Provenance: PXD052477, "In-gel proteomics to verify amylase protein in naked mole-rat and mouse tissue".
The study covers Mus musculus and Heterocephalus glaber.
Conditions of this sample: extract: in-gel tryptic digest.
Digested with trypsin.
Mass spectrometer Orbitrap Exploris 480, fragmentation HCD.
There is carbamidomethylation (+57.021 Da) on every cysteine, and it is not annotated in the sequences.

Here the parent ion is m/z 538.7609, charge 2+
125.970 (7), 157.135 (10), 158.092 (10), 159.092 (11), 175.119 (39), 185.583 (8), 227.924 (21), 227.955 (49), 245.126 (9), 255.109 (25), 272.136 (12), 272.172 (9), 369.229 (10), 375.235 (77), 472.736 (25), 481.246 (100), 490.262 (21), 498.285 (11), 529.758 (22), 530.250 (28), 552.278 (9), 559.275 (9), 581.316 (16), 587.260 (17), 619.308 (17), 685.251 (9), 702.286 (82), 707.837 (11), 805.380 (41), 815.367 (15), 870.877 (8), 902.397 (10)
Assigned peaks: y1 at 175.119, y3 at 375.235, y4 at 490.262, y5 at 619.308, y6 at 805.380, y7^2 at 481.246, b2 at 272.136, b4 at 587.260, b5 at 702.286, b6 at 815.367, b7 at 902.397, y1-NH3 at 158.092, y2-NH3 at 245.126, y7-NH3^2 at 472.736, b2-NH3 at 255.109, b5-NH3 at 685.251, prec-H2O^2 at 529.758, prec-NH3^2 at 530.250, imm W at 159.092
Top hit: DRWEDLSR 99%
Theoretical neutral mass: 1075.5047 Da | Mass error: +2.4 ppm | Matched intensity: 76% | Bonds covered: 7 of 7 | Observed mass: 1075.507 Da